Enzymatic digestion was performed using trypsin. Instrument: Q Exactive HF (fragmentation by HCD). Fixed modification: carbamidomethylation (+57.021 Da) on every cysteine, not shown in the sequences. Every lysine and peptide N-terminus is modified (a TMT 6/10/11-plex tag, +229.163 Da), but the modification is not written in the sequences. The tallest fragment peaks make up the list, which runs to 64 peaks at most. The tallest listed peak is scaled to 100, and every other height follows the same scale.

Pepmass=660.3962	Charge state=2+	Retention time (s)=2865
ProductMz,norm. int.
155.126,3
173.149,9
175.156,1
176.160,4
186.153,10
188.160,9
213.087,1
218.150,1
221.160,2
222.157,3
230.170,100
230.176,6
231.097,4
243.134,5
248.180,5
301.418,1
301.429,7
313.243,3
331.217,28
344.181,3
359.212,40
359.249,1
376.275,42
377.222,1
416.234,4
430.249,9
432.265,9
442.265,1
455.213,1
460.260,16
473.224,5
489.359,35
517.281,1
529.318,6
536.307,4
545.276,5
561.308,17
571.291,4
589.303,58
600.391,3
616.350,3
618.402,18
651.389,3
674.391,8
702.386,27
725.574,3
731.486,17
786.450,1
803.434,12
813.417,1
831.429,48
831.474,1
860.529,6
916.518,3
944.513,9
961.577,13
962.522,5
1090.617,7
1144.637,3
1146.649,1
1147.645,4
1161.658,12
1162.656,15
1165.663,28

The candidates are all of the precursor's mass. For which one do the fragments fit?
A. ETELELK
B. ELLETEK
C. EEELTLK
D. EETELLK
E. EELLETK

Answer: A, ETELELK.

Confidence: confident
Peak labels: internal TE-H2O = 213.087; whole tag = 230.170; internal TE = 231.097; internal EL = 243.134; a1 = 331.217; internal TEL = 344.181; b1 = 359.212; y1-NH3 = 359.249; y1 = 376.275; a2 = 432.265; b2 = 460.260; internal TELE = 473.224; y2 = 489.359; a3 = 561.308; b3-H2O = 571.291; b3 = 589.303; y3-H2O = 600.391; y3 = 618.402; precursor-H2O^2+ = 651.389; a4 = 674.391; b4 = 702.386; y4 = 731.486; a5 = 803.434; b5-H2O = 813.417; b5 = 831.429; y5 = 860.529; a6 = 916.518; b6 = 944.513; y6 = 961.577